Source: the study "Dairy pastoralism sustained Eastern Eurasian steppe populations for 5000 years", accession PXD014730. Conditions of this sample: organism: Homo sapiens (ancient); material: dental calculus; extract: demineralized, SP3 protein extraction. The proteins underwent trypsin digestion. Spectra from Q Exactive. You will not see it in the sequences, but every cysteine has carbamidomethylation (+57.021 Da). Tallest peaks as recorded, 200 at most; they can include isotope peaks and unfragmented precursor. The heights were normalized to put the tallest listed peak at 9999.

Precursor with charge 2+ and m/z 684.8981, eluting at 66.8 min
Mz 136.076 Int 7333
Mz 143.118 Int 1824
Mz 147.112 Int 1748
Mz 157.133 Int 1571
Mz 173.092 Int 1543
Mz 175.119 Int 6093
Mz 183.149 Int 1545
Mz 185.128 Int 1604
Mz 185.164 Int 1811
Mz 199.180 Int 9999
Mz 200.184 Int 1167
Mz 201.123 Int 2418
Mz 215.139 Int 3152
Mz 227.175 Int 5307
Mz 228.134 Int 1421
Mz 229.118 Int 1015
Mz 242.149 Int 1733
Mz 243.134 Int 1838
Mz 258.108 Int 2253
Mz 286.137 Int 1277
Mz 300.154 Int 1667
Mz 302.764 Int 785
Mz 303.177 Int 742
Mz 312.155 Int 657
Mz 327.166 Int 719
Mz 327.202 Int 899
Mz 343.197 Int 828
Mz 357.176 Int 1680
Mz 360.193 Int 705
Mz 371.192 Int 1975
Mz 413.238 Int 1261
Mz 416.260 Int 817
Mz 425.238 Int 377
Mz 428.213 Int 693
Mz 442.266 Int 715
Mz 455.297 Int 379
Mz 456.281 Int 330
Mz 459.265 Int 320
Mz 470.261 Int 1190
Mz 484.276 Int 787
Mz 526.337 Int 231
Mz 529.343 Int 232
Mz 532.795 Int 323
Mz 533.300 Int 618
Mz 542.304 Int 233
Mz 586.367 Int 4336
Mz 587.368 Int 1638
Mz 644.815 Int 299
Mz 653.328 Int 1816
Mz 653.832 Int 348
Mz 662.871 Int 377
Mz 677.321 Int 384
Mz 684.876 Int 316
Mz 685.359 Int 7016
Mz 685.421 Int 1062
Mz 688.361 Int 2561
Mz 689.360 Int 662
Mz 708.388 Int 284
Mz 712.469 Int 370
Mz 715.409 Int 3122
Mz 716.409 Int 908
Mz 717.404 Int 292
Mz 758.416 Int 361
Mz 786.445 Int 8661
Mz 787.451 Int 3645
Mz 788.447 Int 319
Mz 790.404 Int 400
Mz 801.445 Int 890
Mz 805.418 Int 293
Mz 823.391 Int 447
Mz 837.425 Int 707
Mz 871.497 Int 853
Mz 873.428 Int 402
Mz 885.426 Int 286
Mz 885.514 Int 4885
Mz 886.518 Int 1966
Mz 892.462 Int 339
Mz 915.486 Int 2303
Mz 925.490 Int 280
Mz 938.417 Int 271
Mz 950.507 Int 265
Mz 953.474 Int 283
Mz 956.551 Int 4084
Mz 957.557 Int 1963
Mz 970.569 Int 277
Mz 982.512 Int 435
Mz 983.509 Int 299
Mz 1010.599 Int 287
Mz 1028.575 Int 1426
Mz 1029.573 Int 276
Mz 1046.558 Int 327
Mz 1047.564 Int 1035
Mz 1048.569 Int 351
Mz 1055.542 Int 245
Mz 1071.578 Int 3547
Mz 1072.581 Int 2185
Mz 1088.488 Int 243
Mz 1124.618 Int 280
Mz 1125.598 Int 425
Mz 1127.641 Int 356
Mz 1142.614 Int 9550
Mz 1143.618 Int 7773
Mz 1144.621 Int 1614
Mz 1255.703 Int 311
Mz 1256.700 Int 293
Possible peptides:
1) IIADAVAEGLIQR - confident
Chemical formula: C60H105N17O19; Monoisotopic mass: 1367.7773 Da; Mass error: +3.2 ppm; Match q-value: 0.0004; Observed mass: 1367.782 Da; Residues the ladder does not order: none
Labelled peaks: 175.119 (y1), 303.177 (y2), 416.260 (y3), 529.343 (y4), 586.367 (y5), 715.409 (y6), 786.445 (y7), 885.514 (y8), 956.551 (y9), 1071.578 (y10), 1142.614 (y11), 1255.703 (y12), 227.175 (b2), 413.238 (b4), 484.276 (b5), 470.261 (y9-NH3^2), 1125.598 (y11-NH3), 199.180 (a2), 456.281 (a5), 157.133 (int. IA-CO), 185.128 (int. IA), 242.149 (int. IQ), 258.108 (int. ADA), 286.137 (int. DAV), 300.154 (int. IAD), 357.176 (int. ADAV), 371.192 (int. IADA), 200.184 (a2 M+1), 587.368 (y5 M+1), 716.409 (y6 M+1), 787.451 (y7 M+1), 886.518 (y8 M+1), 957.557 (y9 M+1), 1072.581 (y10 M+1), 1143.618 (y11 M+1), 1144.621 (y11 M+2), 1256.700 (y12 M+1)